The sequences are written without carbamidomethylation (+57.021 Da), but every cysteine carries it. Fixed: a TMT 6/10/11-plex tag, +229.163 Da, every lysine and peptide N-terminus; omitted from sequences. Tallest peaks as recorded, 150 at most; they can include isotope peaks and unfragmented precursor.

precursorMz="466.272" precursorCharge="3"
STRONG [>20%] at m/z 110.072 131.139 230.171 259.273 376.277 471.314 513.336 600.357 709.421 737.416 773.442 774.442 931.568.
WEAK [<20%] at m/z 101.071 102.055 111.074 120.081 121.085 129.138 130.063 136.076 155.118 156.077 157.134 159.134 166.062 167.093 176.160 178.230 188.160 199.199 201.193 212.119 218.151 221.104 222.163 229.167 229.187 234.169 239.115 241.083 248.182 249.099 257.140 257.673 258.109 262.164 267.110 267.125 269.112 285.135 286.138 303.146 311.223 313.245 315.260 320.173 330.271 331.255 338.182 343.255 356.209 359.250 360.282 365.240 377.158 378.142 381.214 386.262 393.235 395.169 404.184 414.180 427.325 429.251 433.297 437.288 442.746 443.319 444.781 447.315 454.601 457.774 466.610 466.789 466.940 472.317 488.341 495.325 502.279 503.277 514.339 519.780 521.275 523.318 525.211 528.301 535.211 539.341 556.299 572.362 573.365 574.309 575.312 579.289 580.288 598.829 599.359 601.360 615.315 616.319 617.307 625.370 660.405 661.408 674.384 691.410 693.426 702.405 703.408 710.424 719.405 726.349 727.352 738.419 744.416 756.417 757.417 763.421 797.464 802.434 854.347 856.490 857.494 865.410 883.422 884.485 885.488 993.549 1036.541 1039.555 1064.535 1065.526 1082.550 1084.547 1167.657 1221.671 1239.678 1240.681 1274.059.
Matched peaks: imm. Q at 101.071, imm. E at 102.055, imm. H at 110.072, imm. H+i at 111.074, imm. F at 120.081, imm. F+i at 121.085, tag reporter at 129.138, tag reporter at 131.139, whole tag at 230.171, int EH-CO at 239.115, int EH-H2O at 249.099, int HF-CO at 257.140, int QE at 258.109, int EH at 267.110, int HF at 285.135, int HF+i at 286.138, a(1) at 315.260, b(1) at 343.255, y(1)-NH3 at 359.250, y(1) at 376.277, int QEH-H2O at 377.158, int QEH at 395.169, int EHF at 414.180, b(5)(2+) at 442.746, a(2) at 443.319, b(2) at 471.314, b(2)+i at 472.317, y(2)-H2O at 495.325, y(2) at 513.336, y(2)+i at 514.339, a(3) at 572.362, a(3)+i at 573.365, b(3) at 600.357, b(3)+i at 601.360, y(3) at 660.405, y(3)+i at 661.408, a(4) at 709.421, a(4)+i at 710.424, b(4)-H2O at 719.405, b(4) at 737.416, b(4)+i at 738.419, y(4) at 797.464, a(5) at 856.490, a(5)+i at 857.494, b(5) at 884.485, b(5)+i at 885.488
ID: IQEHFHK (strong)
Molecular formula: C59[13C]8H103N15[15N]2O15; Calculated monoisotopic mass: 1395.8029 Da; Matched intensity: 57%; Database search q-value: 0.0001; Protein match: Surfactin synthase subunit 2 (srfAB, Q04747); Protein positions: 1009-1015; Species: Bacillus subtilis; Observed mass: 1395.794 Da

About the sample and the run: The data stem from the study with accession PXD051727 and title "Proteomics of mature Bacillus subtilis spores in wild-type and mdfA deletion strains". This sample is of Bacillus subtilis PY79 origin. Experimental condition: strain: PY79; material: mature spores; extract: high pH reversed-phase peptide fraction; fraction: 5. Proteolysis: trypsin. Measurements were performed with Orbitrap Fusion as the instrument.